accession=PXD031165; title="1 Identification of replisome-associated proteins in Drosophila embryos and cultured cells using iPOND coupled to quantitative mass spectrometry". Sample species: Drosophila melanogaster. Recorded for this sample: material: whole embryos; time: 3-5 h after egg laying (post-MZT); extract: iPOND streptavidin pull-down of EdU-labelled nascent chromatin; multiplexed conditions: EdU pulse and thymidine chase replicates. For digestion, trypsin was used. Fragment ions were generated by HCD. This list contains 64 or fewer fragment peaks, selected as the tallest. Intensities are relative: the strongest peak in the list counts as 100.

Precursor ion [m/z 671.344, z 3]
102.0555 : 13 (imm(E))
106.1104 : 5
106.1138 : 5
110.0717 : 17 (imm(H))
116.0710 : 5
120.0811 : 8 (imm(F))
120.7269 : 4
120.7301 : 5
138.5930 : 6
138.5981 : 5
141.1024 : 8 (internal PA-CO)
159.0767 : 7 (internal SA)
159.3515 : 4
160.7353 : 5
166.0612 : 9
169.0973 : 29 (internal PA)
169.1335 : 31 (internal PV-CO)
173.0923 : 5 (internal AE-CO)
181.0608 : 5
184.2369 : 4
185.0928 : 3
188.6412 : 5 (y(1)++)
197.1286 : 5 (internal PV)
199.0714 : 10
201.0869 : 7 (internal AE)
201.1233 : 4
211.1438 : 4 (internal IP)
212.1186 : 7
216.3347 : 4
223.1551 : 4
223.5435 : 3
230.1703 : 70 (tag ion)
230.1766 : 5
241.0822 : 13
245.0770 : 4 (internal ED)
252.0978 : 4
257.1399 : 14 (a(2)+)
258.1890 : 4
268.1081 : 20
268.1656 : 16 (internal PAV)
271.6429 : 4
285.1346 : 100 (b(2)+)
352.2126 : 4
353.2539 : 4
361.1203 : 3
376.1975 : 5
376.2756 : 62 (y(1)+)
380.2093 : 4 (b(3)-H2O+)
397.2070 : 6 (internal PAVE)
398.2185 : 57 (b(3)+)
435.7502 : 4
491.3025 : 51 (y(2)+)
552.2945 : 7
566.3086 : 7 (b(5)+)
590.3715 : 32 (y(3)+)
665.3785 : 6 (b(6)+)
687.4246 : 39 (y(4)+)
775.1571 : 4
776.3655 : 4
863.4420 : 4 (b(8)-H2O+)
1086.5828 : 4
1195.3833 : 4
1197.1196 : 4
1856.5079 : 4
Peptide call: FHIPAVESAEEDPVDK(+229.16)
Posterior probability: 99%
Other candidates: nothing close
Formula: C87[13C]4H139N20[15N]O30 | Calculated monoisotopic mass: 2011.0101 Da | Bonds covered: 8 of 15 | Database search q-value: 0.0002 | Protein: FACT complex subunit Ssrp1 (Ssrp, Q05344) | Protein's organism: Drosophila melanogaster | Neutral mass: 2011.010 Da | Residues the ladder does not order: F1-H2, P4-A5, E7-D12